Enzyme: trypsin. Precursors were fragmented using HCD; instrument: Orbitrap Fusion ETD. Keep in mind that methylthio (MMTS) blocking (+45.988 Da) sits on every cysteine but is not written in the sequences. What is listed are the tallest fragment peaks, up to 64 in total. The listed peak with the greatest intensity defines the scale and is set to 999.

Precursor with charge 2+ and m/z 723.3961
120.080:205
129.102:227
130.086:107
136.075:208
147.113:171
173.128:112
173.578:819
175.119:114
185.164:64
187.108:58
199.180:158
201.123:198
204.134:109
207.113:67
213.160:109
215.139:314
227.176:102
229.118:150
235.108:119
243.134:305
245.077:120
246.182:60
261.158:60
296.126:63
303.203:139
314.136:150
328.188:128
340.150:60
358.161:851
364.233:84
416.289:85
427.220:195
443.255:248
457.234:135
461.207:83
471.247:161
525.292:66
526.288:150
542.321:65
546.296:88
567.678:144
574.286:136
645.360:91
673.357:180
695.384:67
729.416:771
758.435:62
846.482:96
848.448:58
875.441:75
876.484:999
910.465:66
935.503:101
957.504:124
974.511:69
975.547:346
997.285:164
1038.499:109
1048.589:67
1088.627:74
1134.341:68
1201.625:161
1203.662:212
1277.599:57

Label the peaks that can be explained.
120.080 = imm F; 129.102 = y1-H2O; 130.086 = y1-NH3; 147.113 = y1; 185.164 = internal LV-CO; 187.108 = y2-NH3; 201.123 = internal DL-CO; 204.134 = y2; 213.160 = internal LV; 215.139 = a2; 229.118 = internal DL; 243.134 = b2; 245.077 = internal ED; 296.126 = internal PSE-H2O; 303.203 = y3; 314.136 = internal PSE; 328.188 = internal DLV; 340.150 = b3-H2O; 358.161 = b3; 416.289 = y4; 427.220 = internal PSEI; 471.247 = b4; 526.288 = internal PSEIV; 729.416 = y7; 876.484 = y8; 975.547 = y9; 1088.627 = y10; 1203.662 = y11

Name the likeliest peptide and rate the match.
LEDLVFPSEIVGK
Assignment confidence: 99%

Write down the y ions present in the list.
y1, y2, y3, y4, y7, y8, y9, y10 and y11.